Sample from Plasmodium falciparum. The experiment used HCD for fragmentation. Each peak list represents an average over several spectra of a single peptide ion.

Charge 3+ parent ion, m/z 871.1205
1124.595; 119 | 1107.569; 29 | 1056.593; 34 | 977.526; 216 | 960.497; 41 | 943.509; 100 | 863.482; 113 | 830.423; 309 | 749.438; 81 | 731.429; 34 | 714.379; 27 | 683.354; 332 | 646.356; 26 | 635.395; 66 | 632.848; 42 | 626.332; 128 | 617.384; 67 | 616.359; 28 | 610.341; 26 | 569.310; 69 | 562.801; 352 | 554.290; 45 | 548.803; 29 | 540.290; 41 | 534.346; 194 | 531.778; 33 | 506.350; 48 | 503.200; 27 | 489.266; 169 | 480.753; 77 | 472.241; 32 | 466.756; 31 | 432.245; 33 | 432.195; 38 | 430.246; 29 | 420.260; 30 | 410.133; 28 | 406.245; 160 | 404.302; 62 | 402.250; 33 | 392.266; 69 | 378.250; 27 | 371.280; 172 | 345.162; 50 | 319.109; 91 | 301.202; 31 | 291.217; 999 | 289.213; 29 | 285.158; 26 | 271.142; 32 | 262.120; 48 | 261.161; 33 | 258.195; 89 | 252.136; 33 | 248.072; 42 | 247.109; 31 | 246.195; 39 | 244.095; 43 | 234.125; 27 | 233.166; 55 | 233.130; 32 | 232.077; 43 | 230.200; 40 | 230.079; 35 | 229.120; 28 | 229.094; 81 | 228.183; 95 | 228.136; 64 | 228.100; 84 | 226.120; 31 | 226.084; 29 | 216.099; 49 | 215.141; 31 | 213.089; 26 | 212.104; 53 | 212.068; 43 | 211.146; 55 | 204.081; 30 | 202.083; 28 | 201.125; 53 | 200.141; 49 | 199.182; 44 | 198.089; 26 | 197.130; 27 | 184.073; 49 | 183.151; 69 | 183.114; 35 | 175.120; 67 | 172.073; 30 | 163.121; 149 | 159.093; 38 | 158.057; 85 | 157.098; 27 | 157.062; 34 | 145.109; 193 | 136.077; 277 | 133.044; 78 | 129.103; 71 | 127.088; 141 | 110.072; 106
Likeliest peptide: [iTRAQ4plex]-IIYTNNNFLSC[Carbamidomethyl]ALIFGGYDK[iTRAQ4plex]
ID confidence: very high
Alternatives: none in contention
Chemical formula: C115[13C]6H183N27[15N]2O33S; Calculated mass: 2610.3396 Da; Bonds covered: 16 of 19
Identified fragments: [(291.217, "y1"), (406.245, "y2"), (569.310, "y3"), (285.158, "y3^2"), (626.332, "y4"), (683.354, "y5"), (830.423, "y6"), (943.509, "y7"), (1056.593, "y8"), (258.195, "b1"), (371.280, "b2"), (534.346, "b3"), (635.395, "b4"), (749.438, "b5"), (863.482, "b6"), (977.526, "b7"), (1124.595, "b8"), (617.384, "b4-18"), (731.429, "b5-18"), (960.497, "b7-17"), (1107.569, "b8-17"), (230.200, "a1"), (506.350, "a3"), (183.114, "LS-18 internal"), (198.089, "TN-18 internal"), (201.125, "LS internal"), (204.081, "C[Carbamidomethyl]A-28 internal"), (216.099, "TN internal"), (229.094, "NN internal"), (232.077, "C[Carbamidomethyl]A internal"), (233.166, "FL-28 internal"), (234.125, "NF-28 internal"), (248.072, "SC[Carbamidomethyl] internal"), (261.161, "FL internal"), (262.120, "NF internal"), (319.109, "SC[Carbamidomethyl]A internal"), (345.162, "C[Carbamidomethyl]AL internal"), (432.195, "LSC[Carbamidomethyl]A internal"), (133.044, "immonium C(cam)"), (136.077, "immonium Y"), (145.109, "whole tag")]